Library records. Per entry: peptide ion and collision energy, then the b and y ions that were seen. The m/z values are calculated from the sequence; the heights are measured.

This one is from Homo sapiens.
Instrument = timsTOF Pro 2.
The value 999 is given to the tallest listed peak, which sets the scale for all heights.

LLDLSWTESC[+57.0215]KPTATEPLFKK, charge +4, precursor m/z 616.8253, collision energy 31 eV
```
342.202 397 "b(3)+"
381.231 756 "y(6)++"
422.276 333 "y(3)+"
535.360 602 "y(4)+"
566.324 333 "y(10)++"
632.413 346 "y(5)+"
710.387 884 "y(12)++"
753.903 333 "y(13)++"
761.456 141 "y(6)+"
818.424 320 "y(14)++"
862.503 179 "y(7)+"
868.948 999 "y(15)++"
933.540 615 "y(8)+"
1005.504 563 "y(17)++"
1131.641 410 "y(10)+"
```

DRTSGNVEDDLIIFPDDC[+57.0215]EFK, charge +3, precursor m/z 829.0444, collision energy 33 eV
```
455.684 528 "y(7)++"
460.215 187 "b(4)+"
529.218 999 "y(8)++"
545.226 760 "b(10)++"
583.254 125 "y(4)+"
585.760 204 "y(9)++"
601.768 403 "b(11)++"
631.279 57 "b(6)+"
642.302 284 "y(10)++"
658.310 272 "b(12)++"
698.281 62 "y(5)+"
714.852 125 "b(13)++"
730.348 136 "b(7)+"
813.308 272 "y(6)+"
859.390 153 "b(8)+"
910.361 318 "y(7)+"
1057.430 340 "y(8)+"
1089.444 358 "b(10)+"
1170.514 301 "y(9)+"
1202.528 182 "b(11)+"
1283.598 68 "y(10)+"
1315.612 187 "b(12)+"
```

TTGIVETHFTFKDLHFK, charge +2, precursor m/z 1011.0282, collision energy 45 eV
```
431.240 999 "y(3)+"
787.446 232 "y(6)+"
839.426 627 "b(8)+"
1035.562 232 "y(8)+"
1420.737 488 "y(11)+"
```

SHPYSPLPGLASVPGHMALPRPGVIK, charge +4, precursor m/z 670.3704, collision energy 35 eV
```
225.098 98 "b(2)+"
260.197 241 "y(2)+"
322.151 98 "b(3)+"
468.732 375 "b(9)++"
485.214 464 "b(4)+"
513.340 303 "y(5)+"
525.274 321 "b(10)++"
560.793 526 "b(11)++"
572.246 999 "b(5)+"
609.861 446 "y(11)++"
638.371 508 "y(12)++"
669.299 89 "b(6)+"
669.441 562 "y(6)+"
686.898 687 "y(13)++"
736.432 589 "y(14)++"
766.493 535 "y(7)+"
779.948 392 "y(15)++"
782.383 776 "b(7)+"
815.466 214 "y(16)++"
872.009 392 "y(17)++"
879.436 232 "b(8)+"
879.577 223 "y(8)+"
900.519 366 "y(18)++"
936.457 580 "b(9)+"
949.046 749 "y(19)++"
950.615 526 "y(9)+"
1054.114 116 "y(21)++"
1081.655 616 "y(10)+"
1218.714 401 "y(11)+"
1275.735 89 "y(12)+"
1372.788 232 "y(13)+"
1629.926 241 "y(16)+"
```

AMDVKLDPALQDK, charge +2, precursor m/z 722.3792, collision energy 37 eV
```
318.112 999 "b(3)+"
390.198 650 "y(3)+"
417.180 539 "b(4)+"
671.372 650 "y(6)+"
773.386 317 "b(7)+"
786.399 761 "y(7)+"
899.483 587 "y(8)+"
```